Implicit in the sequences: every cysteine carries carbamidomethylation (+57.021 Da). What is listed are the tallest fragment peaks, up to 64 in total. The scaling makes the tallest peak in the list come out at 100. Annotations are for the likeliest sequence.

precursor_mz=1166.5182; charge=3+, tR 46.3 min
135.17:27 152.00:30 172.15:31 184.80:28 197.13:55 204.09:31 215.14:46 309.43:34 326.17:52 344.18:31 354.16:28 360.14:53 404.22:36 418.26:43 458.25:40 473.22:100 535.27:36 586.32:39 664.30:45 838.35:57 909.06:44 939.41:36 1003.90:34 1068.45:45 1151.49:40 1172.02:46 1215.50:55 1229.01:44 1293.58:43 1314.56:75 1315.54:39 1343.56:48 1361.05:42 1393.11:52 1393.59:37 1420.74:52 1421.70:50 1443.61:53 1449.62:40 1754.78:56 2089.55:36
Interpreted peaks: 404.22: y3 | 535.27: y4 | 664.30: y5 | 838.35: y7 | 939.41: y8 | 1068.45: y9 | 1215.50: y10 | 1314.56: y11 | 1443.61: y12 | 1754.78: y15 | 215.14: b2 | 344.18: b3 | 473.22: b4 | 586.32: b5 | 1151.49: y10-64 | 197.13: b2-18 | 326.17: b3-18
Top candidate: LTEELQTVENGYHDNPTLEVM[Oxidation]ETSSEMQEK
Chance of being right: 90%
Could also be: none found
Mods: oxidation on M21 | Molecular formula: C145H229N37O59S2 | Calculated mass: 3496.5498 Da | Mass error: -4.9 ppm | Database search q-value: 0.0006 | Source protein: Podocalyxin (PODXL, O00592) | Position in protein: 496-525 | Species: Homo sapiens | Order not fixed by the main ion series: L1-T2, Q6-N15, P16-L18, Q28-K30

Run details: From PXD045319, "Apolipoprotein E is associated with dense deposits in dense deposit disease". The sample was prepared from Homo sapiens. Experimental condition: material: laser-microdissected glomeruli (FFPE kidney biopsy). Digestion protease: trypsin.